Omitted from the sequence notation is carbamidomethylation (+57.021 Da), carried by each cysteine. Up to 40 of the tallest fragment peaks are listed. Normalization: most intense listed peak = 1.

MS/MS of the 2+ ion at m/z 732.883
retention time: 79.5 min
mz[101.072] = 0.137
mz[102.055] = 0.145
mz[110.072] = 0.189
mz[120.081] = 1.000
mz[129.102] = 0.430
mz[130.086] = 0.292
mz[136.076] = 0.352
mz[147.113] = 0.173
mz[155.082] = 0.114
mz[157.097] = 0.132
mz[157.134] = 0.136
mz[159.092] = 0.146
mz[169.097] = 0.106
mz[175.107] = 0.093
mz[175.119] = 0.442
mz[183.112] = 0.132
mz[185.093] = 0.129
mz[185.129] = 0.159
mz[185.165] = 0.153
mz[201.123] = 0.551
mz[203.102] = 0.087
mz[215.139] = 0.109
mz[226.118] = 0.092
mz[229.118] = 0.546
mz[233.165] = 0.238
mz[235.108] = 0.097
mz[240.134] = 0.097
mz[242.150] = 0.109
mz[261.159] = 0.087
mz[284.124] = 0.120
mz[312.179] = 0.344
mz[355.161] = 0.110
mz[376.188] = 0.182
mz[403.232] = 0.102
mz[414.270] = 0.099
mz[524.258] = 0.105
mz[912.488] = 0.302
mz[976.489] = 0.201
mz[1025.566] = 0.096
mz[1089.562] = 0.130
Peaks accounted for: y1 175.119 | y3 403.232 | y8 976.489 | y9 1089.562 | b2 229.118 | b3 376.188 | y8-CH4SO 912.488 | a2 201.123 | imm(Q) 101.072 | imm(F) 120.081
Likeliest peptide: DLFINQM[+15.9949]ALLDR (0.90)
PTMs: oxidation on M7
Chemical formula: C64H105N17O20S
Theoretical neutral mass: 1463.7443 Da
Bonds covered: 5 of 11
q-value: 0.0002
Protein match: CobN/magnesium chelatase domain-containing protein (PANT1444_LOCUS16358, A0A7S0F2E2)
Species: Phaeocystis antarctica
Residues the ladder does not order: D1-L2, N5-L9, L10-D11

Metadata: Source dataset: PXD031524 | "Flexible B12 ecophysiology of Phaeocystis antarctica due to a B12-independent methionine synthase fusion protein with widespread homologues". This sample is of Phaeocystis antarctica origin. Proteins were digested with trypsin. The peptides were measured on Q Exactive.